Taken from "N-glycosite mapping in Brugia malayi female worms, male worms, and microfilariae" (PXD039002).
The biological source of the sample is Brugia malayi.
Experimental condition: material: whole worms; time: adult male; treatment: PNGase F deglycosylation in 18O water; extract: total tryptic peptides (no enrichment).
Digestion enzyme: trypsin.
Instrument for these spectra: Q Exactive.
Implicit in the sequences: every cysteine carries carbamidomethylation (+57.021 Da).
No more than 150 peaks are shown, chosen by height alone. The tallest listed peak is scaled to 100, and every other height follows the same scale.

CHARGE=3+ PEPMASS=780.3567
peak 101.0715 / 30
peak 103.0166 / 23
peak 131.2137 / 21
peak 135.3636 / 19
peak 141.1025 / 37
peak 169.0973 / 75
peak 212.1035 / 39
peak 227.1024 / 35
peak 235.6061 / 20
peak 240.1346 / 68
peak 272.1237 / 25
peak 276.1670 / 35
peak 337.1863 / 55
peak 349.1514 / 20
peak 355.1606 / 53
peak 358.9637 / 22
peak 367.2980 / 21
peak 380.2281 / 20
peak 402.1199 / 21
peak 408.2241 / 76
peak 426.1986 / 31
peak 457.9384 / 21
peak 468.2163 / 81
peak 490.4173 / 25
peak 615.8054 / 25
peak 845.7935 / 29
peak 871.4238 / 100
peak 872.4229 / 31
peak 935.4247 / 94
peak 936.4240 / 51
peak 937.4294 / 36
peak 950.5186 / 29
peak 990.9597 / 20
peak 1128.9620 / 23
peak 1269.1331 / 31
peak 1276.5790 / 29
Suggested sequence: PAPAAPEQAQDEAQPNATM[+15.9949]ETR, probability 90%
Theoretical neutral mass: 2338.0496 Da | Cleavages seen: 6 of 21 | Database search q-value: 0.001 | Protein: BMA-UNC-87, isoform b (Bma-unc-87, A0A5S6PJF5) | Position in protein: 2-23 | Protein's organism: Brugia malayi | Precursor neutral mass: 2338.048 Da | Order not fixed by the main ion series: P1-A2, P3-A4, P6-A13, P15-E20, T21-R22
Assignments: 276.1670 y2, 935.4247 y8, 468.2163 y8^2+, 169.0973 b2, 337.1863 b4, 408.2241 b5, 1276.5790 b13, 871.4238 y8-CH4SO, 141.1025 a2, 380.2281 a5, 240.1346 internal-APA, 355.1606 internal-PEQ, 426.1986 internal-APEQ, 101.0715 Q immonium, 872.4229 y8-CH4SO 13C, 936.4240 y8 13C, 937.4294 y8 13C2